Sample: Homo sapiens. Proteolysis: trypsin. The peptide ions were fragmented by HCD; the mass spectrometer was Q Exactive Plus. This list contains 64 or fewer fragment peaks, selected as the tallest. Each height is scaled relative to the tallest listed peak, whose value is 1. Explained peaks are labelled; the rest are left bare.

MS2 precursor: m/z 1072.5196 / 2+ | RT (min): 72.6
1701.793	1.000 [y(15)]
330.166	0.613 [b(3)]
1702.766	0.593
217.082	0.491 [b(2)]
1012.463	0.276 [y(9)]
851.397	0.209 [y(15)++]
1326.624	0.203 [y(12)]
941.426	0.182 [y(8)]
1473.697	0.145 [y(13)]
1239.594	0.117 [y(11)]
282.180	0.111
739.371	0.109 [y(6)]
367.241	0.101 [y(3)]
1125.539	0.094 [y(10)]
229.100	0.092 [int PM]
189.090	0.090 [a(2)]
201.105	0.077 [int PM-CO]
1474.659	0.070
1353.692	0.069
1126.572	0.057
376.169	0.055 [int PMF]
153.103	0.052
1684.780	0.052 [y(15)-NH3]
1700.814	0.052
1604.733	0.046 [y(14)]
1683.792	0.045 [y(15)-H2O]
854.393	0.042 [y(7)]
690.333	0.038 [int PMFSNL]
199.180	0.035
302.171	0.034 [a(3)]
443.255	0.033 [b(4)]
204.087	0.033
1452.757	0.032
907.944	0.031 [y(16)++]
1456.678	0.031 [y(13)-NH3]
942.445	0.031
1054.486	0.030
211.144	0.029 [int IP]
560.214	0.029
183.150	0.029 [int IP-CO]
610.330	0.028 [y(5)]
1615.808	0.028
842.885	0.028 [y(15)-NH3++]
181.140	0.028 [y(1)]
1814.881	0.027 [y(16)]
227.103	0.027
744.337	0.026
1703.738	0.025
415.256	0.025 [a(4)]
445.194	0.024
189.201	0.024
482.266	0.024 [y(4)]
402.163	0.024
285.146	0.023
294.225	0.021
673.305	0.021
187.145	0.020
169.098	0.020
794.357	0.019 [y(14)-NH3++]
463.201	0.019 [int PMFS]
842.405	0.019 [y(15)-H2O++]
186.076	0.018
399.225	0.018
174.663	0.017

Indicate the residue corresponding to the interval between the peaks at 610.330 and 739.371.
The difference is 129.041, which corresponds to glutamate (E), residue mass 129.043.

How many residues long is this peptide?
19 amino acid residues.

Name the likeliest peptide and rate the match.
SEIIPMFSNLASDEQDSVR(+6.02)
Assignment confidence: 0.99
Lower-ranked matches: none found

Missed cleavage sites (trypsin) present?
No.

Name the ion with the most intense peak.
The peak at m/z 1701.793 is assigned to y(15), which represents the last 15 residues (PMFSNLASDEQDSVR), charge 1+.